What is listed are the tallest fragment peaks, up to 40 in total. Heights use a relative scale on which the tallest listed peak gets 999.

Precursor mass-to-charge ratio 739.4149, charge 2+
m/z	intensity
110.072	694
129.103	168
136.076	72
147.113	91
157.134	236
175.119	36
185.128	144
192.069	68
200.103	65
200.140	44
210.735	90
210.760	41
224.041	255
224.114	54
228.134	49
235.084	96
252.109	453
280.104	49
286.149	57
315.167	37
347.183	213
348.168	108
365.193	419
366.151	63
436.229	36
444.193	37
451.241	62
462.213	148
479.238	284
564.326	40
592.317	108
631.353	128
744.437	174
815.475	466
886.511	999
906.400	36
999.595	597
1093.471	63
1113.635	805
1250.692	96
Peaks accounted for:
mz,ion
110.072,imm(H)
157.134,int(IA-CO)
185.128,int(IA)
200.140,a2
224.114,int(NH-CO)
228.134,b2
252.109,int(NH)
286.149,y2-NH3
347.183,b3-H2O
348.168,b3-NH3
365.193,b3
366.151,int(NHN)
436.229,int(HNIA)
451.241,a4
462.213,b4-NH3
479.238,b4
564.326,a5
592.317,b5
631.353,y5
744.437,y6
815.475,y7
886.511,y8
999.595,y9
1113.635,y10
1250.692,y11
Shortlist:
- INHNIAALNTLNR[+14.0157], 0.55
- anything else, 0.45
Neutral mass: 1476.815 Da

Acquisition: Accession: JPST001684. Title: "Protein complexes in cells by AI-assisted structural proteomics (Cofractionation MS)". The sample was sourced from Bacillus subtilis subsp. subtilis str. 168. The sample: strain: 168. The proteins were cleaved with trypsin. Measurements were performed with Q Exactive as the instrument.